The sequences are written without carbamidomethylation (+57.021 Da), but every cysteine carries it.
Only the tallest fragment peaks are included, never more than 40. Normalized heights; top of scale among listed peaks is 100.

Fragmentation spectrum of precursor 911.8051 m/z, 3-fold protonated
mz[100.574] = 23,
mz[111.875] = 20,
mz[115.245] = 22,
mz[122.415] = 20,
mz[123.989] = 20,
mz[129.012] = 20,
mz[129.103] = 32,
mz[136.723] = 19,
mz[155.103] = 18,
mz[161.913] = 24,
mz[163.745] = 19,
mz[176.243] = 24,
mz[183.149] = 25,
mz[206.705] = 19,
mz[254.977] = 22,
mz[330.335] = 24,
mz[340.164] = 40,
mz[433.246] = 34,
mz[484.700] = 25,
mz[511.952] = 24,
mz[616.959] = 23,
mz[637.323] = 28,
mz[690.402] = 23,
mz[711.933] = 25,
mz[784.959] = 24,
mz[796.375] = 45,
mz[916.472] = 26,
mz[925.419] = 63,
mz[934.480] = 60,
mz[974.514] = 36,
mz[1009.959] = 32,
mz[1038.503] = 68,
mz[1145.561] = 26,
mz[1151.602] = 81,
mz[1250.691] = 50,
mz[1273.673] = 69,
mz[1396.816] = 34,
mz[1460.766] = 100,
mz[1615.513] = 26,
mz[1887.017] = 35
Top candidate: TKQFIDSNPNQPLVILEM[Oxidation]ESGASAK
Assignment confidence: low
Precursor neutral mass: 2732.393 Da
Fragment annotation:
mz,ion
433.25,y5+
796.38,y8+
925.42,y9+
1038.50,y10+
1460.77,y14+
934.48,b8+
1145.56,b10+
637.32,b11++
129.10,y1-H2O+
916.47,b8-H2O+

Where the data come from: The biological source of the sample is Homo sapiens. Digest: trypsin. For these spectra the fragmentation method was HCD.